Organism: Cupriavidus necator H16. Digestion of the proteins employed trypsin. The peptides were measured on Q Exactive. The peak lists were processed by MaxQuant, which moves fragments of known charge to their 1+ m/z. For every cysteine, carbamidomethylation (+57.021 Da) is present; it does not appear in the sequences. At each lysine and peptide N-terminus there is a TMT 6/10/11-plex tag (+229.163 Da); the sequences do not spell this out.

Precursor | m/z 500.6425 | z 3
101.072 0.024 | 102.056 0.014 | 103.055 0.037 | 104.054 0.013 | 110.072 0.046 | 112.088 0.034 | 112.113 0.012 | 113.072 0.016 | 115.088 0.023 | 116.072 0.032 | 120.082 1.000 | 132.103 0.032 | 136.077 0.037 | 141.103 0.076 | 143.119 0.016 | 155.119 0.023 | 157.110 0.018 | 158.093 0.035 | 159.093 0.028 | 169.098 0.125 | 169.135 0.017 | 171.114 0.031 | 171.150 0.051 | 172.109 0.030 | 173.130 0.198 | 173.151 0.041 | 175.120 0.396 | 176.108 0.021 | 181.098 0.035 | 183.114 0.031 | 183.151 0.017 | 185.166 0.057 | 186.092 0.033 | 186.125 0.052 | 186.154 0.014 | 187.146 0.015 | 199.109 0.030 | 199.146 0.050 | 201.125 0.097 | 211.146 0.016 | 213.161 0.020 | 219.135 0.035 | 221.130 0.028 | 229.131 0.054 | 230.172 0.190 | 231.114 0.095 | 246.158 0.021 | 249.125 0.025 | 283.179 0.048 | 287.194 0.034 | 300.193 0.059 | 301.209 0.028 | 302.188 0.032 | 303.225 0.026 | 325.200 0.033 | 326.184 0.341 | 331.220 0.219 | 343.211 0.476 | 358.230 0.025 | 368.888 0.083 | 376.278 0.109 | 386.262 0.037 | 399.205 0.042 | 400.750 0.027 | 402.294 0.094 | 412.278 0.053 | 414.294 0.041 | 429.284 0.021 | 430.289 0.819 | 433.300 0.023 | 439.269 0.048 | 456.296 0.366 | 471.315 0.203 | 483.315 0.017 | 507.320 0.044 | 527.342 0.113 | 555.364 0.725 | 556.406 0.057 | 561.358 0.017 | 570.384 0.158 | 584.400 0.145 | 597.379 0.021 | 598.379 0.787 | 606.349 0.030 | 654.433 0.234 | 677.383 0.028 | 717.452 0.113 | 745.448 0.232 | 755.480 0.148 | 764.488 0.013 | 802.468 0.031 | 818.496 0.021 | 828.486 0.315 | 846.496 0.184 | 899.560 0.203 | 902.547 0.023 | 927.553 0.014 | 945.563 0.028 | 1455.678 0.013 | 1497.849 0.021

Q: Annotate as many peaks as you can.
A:
175.120: y1
246.158: y2
343.211: y3
172.109: y3 2+
456.296: y4
555.364: y5
654.433: y6
755.480: y7
902.547: y8
331.220: b1
430.289: b2
527.342: b3
598.379: b4
745.448: b5
846.496: b6
945.563: b7
157.110: y1-H2O
158.093: y1-NH3
229.131: y2-NH3
325.200: y3-H2O
326.184: y3-NH3
439.269: y4-NH3
412.278: b2-H2O
828.486: b6-H2O
927.553: b7-H2O
303.225: a1
402.294: a2
570.384: a4
717.452: a5
141.103: internal PA-CO
169.098: internal PA
171.150: internal VV-CO
173.130: internal TV-CO
183.114: internal TV-H2O
183.151: internal IP-CO
185.166: internal VI-CO
199.146: internal VV
201.125: internal TV
211.146: internal IP
213.161: internal VI
221.130: internal FT-CO
231.114: internal FT-H2O
249.125: internal FT
300.193: internal TVV
112.088: imm R-NH3
120.082: imm F
230.172: tag ion

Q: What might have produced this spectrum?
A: TVPAFTVVIPAR (0.99)

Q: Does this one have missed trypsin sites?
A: No.

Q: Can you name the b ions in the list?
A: b1, b2, b3, b4, b5, b6 and b7.